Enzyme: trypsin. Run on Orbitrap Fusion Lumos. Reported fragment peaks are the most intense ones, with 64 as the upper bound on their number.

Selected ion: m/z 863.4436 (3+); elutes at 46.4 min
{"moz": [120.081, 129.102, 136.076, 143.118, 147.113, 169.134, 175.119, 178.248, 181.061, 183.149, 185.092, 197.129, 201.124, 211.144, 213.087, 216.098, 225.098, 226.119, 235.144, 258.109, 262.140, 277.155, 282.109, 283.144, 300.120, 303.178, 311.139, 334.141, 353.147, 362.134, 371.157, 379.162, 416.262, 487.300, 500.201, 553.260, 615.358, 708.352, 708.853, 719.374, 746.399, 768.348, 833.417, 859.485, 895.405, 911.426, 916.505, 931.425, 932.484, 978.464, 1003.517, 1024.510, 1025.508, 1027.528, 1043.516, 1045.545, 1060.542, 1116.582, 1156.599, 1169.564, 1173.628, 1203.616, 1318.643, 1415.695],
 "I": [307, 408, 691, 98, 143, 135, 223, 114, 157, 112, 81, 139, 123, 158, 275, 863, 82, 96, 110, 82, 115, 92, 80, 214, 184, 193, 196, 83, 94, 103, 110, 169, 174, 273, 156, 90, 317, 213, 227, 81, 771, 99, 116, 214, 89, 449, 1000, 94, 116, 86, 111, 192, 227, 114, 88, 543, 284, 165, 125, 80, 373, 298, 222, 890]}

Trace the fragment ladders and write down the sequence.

Since the precursor at m/z 863.4436 has charge 3+, its neutral mass is 2587.309 Da.

The y ions, taken from the C-terminus, build up from water plus a proton (19.018):
y1 175.119: +156.101 = R
y2 303.178: +128.059 = Q
y3 416.262: +113.084 = L/I
y4 487.300: +71.038 = A
y5 615.358: +128.058 = Q
y6 746.399: +131.041 = M
y7 859.485: +113.086 = L/I
y8 916.505: +57.020 = G
y9 1045.545: +129.040 = E
y10 1116.582: +71.037 = A
y11 1203.616: +87.034 = S
y12 1318.643: +115.027 = D
y13 1415.695: +97.052 = P
Last y -> MH+ (whole peptide): 1172.62 = a stretch that the mass alone does not identify

Reading the b ions from the N-terminus, with a proton (1.007) as the start:
b? 719.374: +718.367 = a stretch that the mass alone does not identify
b? 833.417: +114.043 = N
b? 932.484: +99.067 = V
b? 1003.517: +71.033 = A
b? 1060.542: +57.025 = G
b? 1173.628: +113.086 = L/I

Partial sequence: [718.367 Da]NVAGLPDSAEGLMQALQR. L stands for leucine or isoleucine, which have the same mass.

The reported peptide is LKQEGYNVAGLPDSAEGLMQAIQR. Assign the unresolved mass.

LKQEGY accounts for the 718.367 gap (calc. 718.365).
Calculated mass 2587.306 Da; observed 2587.309 Da.

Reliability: 98%
Fragment assignments:
Y immonium: 136.076
y1: 175.119
internal LP-CO: 183.149
internal PD-CO: 185.092
internal LP: 211.144
internal PD: 213.087
internal QE: 258.109
internal PDS-H2O: 282.109
internal PDS: 300.120
y2: 303.178
internal PDSA: 371.157
y3: 416.262
y4: 487.300
internal PDSAE: 500.201
y5: 615.358
y13(2+): 708.352
y13(2+) isotope: 708.853
b6: 719.374
y6: 746.399
b7: 833.417
y7: 859.485
y8: 916.505
b8: 932.484
b9: 1003.517
y9-H2O: 1027.528
b10-NH3: 1043.516
y9: 1045.545
b10: 1060.542
y10: 1116.582
b11-NH3: 1156.599
b11: 1173.628
y11: 1203.616
y12: 1318.643
y13: 1415.695